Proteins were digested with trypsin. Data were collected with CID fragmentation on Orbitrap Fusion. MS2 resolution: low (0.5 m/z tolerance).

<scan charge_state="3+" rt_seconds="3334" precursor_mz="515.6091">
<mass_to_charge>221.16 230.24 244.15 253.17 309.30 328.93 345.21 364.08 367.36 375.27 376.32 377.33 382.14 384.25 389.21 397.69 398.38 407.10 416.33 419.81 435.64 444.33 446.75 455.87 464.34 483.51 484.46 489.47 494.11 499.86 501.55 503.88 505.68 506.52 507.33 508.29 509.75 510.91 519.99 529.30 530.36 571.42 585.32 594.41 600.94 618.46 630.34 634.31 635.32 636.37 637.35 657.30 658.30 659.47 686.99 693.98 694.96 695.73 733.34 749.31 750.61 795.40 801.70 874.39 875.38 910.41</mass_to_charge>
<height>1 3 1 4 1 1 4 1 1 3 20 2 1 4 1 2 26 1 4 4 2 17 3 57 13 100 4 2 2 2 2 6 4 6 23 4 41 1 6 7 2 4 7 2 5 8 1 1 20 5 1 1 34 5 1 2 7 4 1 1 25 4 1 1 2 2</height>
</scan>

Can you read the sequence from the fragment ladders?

The neutral mass is 1543.805 Da for the 3+ precursor at m/z 515.6091.

The y ions, taken from the C-terminus, build up from water plus a proton (19.018):
y1 376.32: +357.30 = K(+229.16)
y2 507.33: +131.01 = M
y3 635.32: +127.99 = Q
Difference between MH+ and the last y ion: 909.49 = a gap that this step does not resolve

b series, read from the N-terminus, starting from a proton (1.007):
b1 345.21: +344.20 = D with the terminal +229.16
b2 416.33: +71.12 = A
b3 529.30: +112.97 = L/I
b4 658.30: +129.00 = E
b5 795.40: +137.10 = H

b 795.40 plus y 635.32 differs from the neutral mass plus two protons by 115.10 = D

Match = (+229.16)-DALEHDQMK(+229.16), mass (calc.) = 1543.807 Da. The mass differences alone cannot distinguish L from I.

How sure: high
Assignments:
y1: 376.32
y2: 507.33
y3: 635.32
y5^2+: 444.33
y8^2+: 600.94
b1: 345.21
b2: 416.33
b3: 529.30
b4: 658.30
b5: 795.40
b5^2+: 398.38
b6^2+: 455.87
b7^2+: 519.99
b8^2+: 585.32
b6-H2O^2+: 446.75
precursor-H2O^3+: 509.75
y1 isotope: 377.33
y2 isotope: 508.29
b3 isotope: 530.36
y3 isotope: 636.37
b4 isotope: 659.47